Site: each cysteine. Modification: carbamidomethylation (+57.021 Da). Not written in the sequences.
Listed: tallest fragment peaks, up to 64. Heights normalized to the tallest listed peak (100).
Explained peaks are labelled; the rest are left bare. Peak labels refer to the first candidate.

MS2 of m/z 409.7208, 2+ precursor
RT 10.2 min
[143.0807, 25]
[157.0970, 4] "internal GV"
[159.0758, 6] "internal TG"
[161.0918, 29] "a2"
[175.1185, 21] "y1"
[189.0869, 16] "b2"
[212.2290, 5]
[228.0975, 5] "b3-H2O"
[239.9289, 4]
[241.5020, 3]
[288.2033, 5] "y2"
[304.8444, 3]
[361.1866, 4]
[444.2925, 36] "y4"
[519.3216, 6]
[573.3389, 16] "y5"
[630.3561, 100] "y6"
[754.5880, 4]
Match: STGEGVIR
Conf.: 99%
Modifications: none
Formula: C33H59N11O13
Precursor mass error: -2.8 ppm
Share of listed intensity explained: 81%
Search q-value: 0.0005
Measured neutral mass: 817.427 Da
Order not shown by the fragments: S1-T2, G5-V6

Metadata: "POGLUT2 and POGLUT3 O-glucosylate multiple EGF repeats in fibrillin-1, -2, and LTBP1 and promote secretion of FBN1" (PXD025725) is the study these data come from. This sample is of Homo sapiens origin. The digestion used trypsin. For these measurements the instrument was Q Exactive and fragmentation was done by HCD.